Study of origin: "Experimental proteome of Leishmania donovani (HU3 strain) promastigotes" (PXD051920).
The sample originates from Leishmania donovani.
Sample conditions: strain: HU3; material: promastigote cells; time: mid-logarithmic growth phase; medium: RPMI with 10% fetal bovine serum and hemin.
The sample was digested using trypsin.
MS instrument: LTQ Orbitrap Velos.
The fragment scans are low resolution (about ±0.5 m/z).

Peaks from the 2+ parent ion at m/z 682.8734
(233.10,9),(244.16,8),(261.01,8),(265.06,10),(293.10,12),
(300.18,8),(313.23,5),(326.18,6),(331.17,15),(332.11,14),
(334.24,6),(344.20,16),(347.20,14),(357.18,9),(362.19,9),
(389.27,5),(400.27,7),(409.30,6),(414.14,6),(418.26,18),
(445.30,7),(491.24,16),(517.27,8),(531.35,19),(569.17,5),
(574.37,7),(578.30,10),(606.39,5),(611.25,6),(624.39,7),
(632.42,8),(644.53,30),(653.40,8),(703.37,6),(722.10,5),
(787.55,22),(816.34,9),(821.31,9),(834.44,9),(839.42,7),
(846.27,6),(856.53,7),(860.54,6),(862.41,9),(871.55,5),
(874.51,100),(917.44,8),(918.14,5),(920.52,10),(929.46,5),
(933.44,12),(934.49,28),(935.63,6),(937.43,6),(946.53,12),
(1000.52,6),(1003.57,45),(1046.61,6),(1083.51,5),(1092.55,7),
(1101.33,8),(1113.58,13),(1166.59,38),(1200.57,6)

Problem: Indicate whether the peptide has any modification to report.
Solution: Yes, this peptide has methylation on E6.

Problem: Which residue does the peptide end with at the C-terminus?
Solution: Lysine, K.

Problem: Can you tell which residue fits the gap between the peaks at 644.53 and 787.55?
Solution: The gap is 143.02, which matches glutamate (E) with methylation, residue mass 143.06.

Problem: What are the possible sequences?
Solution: {"TPYESE(me)LIATVK": "highly likely"}

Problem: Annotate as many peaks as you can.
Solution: 334.24 a3+; 344.20 b3-H2O+; 347.20 y3+; 362.19 b3+; 400.27 y4-H2O+; 418.26 y4+; 491.24 b4+; 531.35 y5+; 578.30 b5+; 632.42 y11++; 644.53 y6+; 703.37 b6-H2O+; 787.55 y7+; 816.34 b7-H2O+; 834.44 b7+; 856.53 y8-H2O+; 874.51 y8+; 929.46 b8-H2O+; 1000.52 b9-H2O+; 1003.57 y9+; 1166.59 y10+; 1200.57 b11-H2O+

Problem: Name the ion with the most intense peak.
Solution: Identity of m/z 874.51: y8+ - the last 8 residues (SELIATVK), charge 1+.